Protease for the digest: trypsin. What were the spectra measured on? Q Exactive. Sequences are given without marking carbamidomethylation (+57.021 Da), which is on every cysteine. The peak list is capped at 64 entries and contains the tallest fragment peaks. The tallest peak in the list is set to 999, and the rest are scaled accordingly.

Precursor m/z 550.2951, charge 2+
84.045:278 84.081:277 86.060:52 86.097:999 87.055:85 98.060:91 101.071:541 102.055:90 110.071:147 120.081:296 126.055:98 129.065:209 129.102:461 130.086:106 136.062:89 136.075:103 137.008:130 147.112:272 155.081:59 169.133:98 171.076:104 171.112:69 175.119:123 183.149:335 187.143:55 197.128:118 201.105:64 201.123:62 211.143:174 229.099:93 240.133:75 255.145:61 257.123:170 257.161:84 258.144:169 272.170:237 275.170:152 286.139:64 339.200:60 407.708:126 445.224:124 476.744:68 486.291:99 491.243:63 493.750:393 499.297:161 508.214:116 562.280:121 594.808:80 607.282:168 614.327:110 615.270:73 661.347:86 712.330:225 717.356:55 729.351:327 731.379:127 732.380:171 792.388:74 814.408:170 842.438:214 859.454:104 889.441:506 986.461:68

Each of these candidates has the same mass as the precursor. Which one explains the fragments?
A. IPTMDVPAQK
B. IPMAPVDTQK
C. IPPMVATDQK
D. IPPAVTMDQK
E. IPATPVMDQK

Option C.

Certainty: firm, 99%
Annotated peaks: 147.112: y1; 275.170: y2; 491.243: y4; 562.280: y5; 661.347: y6; 792.388: y7; 889.441: y8; 445.224: y8++; 493.750: y9++; 211.143: b2; 129.102: y1-H2O; 130.086: y1-NH3; 257.161: y2-H2O; 258.144: y2-NH3; 183.149: a2; 84.045: imm Q-NH3; 84.081: imm K-NH3; 86.097: imm L/I; 101.071: imm Q